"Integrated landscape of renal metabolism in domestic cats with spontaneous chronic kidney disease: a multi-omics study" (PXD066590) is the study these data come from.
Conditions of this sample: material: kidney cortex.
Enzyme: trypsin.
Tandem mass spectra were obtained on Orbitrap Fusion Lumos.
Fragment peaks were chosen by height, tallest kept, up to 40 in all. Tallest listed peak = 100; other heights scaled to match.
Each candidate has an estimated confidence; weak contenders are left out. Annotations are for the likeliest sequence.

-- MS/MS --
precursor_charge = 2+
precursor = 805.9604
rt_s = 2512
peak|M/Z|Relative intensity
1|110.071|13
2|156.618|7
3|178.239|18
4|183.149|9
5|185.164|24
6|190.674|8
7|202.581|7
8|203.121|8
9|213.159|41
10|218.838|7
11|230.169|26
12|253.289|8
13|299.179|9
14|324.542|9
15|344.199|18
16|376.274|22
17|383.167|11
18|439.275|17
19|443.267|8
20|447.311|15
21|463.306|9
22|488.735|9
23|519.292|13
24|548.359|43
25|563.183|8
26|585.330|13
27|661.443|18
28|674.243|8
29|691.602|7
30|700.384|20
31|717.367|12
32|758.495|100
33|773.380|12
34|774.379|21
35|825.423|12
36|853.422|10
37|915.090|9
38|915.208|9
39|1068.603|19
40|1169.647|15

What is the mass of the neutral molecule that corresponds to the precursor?
Neutral mass: 1609.906 Da; formula: (m/z − 1.00728) × 2.

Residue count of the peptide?
13 amino acid residues.

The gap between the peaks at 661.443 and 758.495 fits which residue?
The gap comes to 97.052. The residue that fits is proline (P), residue mass 97.053.

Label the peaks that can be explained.
  376.274 y1 +K[TMT6plex]
  447.311 y2 +A
  548.359 y3 +T
  661.443 y4 +I
  758.495 y5 +P
  213.159 b2 +VI
  344.199 b3 +M
  443.267 b4 +V
  853.422 b8
  439.275 y6-H2O^2+
  185.164 a2
  825.423 a8
  110.071 imm H
  230.169 tag ion

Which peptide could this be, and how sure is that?
#1 VIMVTGDHPITAK[TMT6plex] 99%

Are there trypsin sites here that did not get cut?
None.

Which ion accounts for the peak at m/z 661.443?
m/z 661.443 is identified as y4, representing the last 4 residues (ITAK), charge 1+.